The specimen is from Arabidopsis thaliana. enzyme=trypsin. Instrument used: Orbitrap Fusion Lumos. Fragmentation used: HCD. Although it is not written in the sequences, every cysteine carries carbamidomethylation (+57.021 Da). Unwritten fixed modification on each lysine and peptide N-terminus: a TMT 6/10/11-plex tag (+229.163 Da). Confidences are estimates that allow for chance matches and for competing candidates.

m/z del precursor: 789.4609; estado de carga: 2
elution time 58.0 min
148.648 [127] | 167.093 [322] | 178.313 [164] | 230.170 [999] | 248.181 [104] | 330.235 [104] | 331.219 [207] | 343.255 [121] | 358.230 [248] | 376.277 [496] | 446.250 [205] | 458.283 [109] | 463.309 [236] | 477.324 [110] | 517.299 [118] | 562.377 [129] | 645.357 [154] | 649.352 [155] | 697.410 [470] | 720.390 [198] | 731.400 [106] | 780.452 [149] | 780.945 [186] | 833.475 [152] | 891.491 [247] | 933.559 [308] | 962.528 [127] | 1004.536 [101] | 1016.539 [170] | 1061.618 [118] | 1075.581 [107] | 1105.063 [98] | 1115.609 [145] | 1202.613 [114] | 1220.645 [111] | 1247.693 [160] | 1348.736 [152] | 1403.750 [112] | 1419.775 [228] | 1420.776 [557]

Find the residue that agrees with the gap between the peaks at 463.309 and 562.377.
The spacing comes out at 99.068. That corresponds to valine (V), residue mass 99.068.

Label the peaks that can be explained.
376.277 y(1) +K; 463.309 y(2) +S; 562.377 y(3) +V; 933.559 y(8); 1061.618 y(9) +Q; 1247.693 y(10) +W; 331.219 b(1) +T; 517.299 b(2) +W; 645.357 b(3) +Q; 1016.539 b(8); 1115.609 b(9) +V; 358.230 y(5)-NH3(2+); 780.452 parent-H2O(2+); 780.945 parent-NH3(2+); 230.170 cleaved tag

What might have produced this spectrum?
* TWQGGSGLVSK, probability 99%